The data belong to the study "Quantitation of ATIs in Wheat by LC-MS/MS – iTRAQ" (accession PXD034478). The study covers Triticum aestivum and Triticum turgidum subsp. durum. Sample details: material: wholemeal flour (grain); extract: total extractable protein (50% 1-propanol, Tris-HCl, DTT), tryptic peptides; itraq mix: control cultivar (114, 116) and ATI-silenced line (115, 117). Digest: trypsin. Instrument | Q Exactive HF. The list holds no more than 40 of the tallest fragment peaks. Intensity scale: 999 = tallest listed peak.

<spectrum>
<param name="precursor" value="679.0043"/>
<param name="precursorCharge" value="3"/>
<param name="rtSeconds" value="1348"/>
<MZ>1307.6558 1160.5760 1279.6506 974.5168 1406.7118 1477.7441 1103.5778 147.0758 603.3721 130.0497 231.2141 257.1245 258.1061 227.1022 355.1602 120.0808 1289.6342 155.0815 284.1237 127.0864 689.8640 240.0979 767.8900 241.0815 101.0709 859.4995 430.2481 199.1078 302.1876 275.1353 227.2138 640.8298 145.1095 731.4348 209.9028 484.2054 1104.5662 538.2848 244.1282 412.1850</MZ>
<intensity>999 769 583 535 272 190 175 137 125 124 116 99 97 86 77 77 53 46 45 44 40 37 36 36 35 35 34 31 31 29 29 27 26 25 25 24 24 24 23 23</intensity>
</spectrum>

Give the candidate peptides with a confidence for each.
(+144.10)-AK(+144.10)DQQDEGFVAGPEQQ - 0.99

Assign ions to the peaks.
1307.6558 = b9, 1160.5760 = b8, 1279.6506 = a9, 974.5168 = b6, 1406.7118 = b10, 1477.7441 = b11, 1103.5778 = b7, 147.0758 = y1, 603.3721 = b3, 130.0497 = y1-17, 257.1245 = y2-18, 258.1061 = y2-17, 227.1022 = int PE, 355.1602 = int PEQ, 120.0808 = immonium F, 1289.6342 = b9-18, 155.0815 = int GP, 284.1237 = int GPE, 127.0864 = int GP-28, 767.8900 = b12^2, 101.0709 = immonium Q, 859.4995 = b5, 430.2481 = b5^2, 199.1078 = int PE-28, 302.1876 = b3^2, 275.1353 = y2, 145.1095 = whole tag, 731.4348 = b4, 484.2054 = y4-17, 412.1850 = int GPEQ

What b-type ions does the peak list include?
b3, b4, b5, b6, b7, b8, b9, b10, b11 and b12.

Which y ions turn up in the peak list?
y1 and y2.

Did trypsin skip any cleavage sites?
The count is 1, after K2.

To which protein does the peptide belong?
Cupin type-1 domain-containing protein (TRITD_4Bv1G004760, A0A9R0W6U3, Triticum turgidum), residues 571 to 586; the same sequence is also encoded elsewhere (other genes: 6).